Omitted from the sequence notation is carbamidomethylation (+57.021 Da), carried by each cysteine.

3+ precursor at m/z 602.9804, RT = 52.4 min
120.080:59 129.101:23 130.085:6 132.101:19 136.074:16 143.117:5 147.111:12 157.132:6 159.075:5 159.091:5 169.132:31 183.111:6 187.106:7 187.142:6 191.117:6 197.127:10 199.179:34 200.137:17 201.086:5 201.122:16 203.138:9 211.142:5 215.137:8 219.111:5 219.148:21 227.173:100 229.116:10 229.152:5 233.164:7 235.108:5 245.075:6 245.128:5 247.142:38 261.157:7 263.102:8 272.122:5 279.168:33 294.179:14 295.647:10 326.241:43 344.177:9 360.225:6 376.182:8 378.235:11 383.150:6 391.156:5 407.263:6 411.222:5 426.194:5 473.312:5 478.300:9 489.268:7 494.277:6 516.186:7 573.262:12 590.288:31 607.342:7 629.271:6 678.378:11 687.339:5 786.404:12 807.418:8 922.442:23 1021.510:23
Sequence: AKDFQPVVDEAEALFK
Confidence: 0.99
Chemical formula: C83H127N19O26
Theoretical neutral mass: 1805.9200 Da
Error: -0.3 ppm
Explained intensity: 37%
Cleavages seen: 12 of 15
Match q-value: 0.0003
Neutral mass: 1805.919 Da
Matched peaks:
120.080	imm(F)
590.288	b5
1021.510	y9
129.101	y1-18
922.442	y8
200.137	b2
294.179	y2
786.404	b7
147.111	y1
573.262	b5-17
678.378	y6
295.647	b5^2
344.177	b6^2
478.300	y4
807.418	y7
607.342	y5
407.263	y3
130.085	y1-17
183.111	b2-17
272.122	int AEA
411.222	int PVVD
687.339	b6
391.156	int DFQ

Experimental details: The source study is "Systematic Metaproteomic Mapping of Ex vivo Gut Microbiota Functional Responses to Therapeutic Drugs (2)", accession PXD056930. Sample conditions: organism: human gut metagenome; material: feces (ex vivo cultured gut microbiota). The proteins underwent trypsin digestion. Mass spectrometer Orbitrap Exploris 480, fragmentation HCD.